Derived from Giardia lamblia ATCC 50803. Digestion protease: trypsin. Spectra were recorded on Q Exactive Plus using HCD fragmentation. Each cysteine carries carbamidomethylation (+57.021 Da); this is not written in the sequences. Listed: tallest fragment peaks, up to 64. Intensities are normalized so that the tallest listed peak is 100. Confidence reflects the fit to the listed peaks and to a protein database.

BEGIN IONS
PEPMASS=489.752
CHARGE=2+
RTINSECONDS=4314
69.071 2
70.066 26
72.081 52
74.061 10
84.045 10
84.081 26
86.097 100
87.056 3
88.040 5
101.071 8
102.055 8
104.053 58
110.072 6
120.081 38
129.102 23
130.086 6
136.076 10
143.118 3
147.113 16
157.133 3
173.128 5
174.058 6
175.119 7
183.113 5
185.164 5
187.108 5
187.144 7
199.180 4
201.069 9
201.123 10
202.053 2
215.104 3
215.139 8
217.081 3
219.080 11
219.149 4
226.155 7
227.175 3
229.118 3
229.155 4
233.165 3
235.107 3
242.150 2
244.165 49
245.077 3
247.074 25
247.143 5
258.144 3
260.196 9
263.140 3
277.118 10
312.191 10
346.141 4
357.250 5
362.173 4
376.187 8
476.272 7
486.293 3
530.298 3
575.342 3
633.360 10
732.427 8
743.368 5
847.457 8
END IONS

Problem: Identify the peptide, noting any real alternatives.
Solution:
* MDVFEIPK	99%

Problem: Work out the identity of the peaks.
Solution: immonium L/I = 86.097, immonium M = 104.053, immonium V = 72.081, y(2) = 244.165, immonium F = 120.081, immonium P = 70.066, immonium K-NH3 = 84.081, b(2) = 247.074, y(1)-H2O = 129.102, y(1) = 147.113, a(2) = 219.080, y(5) = 633.360, int FE = 277.118, immonium E-H2O = 84.045, int VFE = 376.187, immonium E = 102.055, y(6) = 732.427, y(7) = 847.457, y(2)-H2O = 226.155, y(1)-NH3 = 130.086, immonium D = 88.040, int DV-CO = 187.108, y(3) = 357.250, int VF = 247.143, int DVF = 362.173, int VF-CO = 219.149, b(3) = 346.141, int DV = 215.104, y(4) = 486.293

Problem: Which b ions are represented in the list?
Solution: b2 and b3.

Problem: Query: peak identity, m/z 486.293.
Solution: Identity of m/z 486.293: y(4) - the last 4 residues (EIPK), charge 1+.

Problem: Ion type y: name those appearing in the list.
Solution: y1, y2, y3, y4, y5, y6 and y7.

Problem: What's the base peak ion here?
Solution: m/z 86.097 = immonium L/I; the immonium ion of leucine or isoleucine.